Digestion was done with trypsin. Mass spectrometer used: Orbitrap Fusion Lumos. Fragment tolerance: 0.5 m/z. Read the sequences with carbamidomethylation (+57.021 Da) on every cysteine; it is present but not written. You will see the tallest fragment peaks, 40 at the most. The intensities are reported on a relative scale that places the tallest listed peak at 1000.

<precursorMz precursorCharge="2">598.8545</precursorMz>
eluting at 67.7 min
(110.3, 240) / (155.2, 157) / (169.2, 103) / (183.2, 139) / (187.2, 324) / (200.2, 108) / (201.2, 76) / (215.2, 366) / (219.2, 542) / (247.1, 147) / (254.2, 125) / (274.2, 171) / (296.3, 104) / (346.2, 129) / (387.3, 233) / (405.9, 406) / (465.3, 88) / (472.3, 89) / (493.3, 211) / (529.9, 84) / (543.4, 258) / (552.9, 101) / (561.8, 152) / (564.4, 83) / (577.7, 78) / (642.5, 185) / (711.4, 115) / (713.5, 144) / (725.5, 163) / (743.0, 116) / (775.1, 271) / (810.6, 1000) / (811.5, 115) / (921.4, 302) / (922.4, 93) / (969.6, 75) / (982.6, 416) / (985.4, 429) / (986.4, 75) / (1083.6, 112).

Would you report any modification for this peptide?
No modification to report.

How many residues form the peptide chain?
It contains 12 residues.

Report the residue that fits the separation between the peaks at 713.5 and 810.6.
The spacing of 97.1 matches proline (P), whose residue mass is 97.1.

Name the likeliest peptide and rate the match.
LTGDPAVAAILR, 99%

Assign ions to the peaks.
m/z 472.3: y4
m/z 543.4: y5 +A
m/z 642.5: y6 +V
m/z 713.5: y7 +A
m/z 810.6: y8 +P
m/z 405.9: y8++
m/z 982.6: y10 +GD
m/z 1083.6: y11 +T
m/z 215.2: b2 +LT
m/z 387.3: b4 +GD
m/z 725.5: b8
m/z 254.2: b3-H2O
m/z 187.2: a2
m/z 811.5: y8 isotope